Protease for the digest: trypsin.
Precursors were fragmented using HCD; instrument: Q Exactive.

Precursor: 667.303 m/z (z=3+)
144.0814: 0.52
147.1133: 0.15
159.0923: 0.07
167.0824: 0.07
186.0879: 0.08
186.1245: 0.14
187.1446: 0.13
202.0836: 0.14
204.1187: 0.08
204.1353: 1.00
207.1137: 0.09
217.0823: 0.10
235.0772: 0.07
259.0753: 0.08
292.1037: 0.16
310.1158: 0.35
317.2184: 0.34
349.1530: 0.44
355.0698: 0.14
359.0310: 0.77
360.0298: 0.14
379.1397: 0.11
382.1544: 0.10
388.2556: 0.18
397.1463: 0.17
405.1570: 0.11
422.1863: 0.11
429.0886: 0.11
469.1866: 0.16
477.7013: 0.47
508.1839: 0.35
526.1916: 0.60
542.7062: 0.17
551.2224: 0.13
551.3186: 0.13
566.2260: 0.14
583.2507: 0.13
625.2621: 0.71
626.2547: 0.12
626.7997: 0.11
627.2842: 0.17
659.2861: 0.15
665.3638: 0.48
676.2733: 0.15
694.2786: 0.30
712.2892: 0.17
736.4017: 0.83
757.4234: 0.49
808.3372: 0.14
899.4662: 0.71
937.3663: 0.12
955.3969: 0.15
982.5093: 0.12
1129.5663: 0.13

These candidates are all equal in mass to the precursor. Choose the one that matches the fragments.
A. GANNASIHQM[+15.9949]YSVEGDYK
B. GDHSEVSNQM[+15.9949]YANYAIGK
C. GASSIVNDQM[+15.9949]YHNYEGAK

Choice B, GDHSEVSNQM[+15.9949]YANYAIGK.

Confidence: firm
Identified fragments: 147.11 (y1), 204.14 (y2), 317.22 (y3), 388.26 (y4), 551.32 (y5), 665.36 (y6), 736.40 (y7), 899.47 (y8), 310.12 (b3), 397.15 (b4), 526.19 (b5), 625.26 (b6), 712.29 (b7), 477.70 (b9²⁺), 551.22 (b10²⁺), 186.12 (y2-H2O), 982.51 (y9-CH4SO), 292.10 (b3-H2O), 379.14 (b4-H2O), 508.18 (b5-H2O), 694.28 (b7-H2O), 405.16 (b8-NH3²⁺), 937.37 (b9-NH3), 469.19 (b9-NH3²⁺), 542.71 (b10-NH3²⁺), 186.09 (internal-AN), 202.08 (internal-SN), 217.08 (internal-SE), 349.15 (internal-YAN)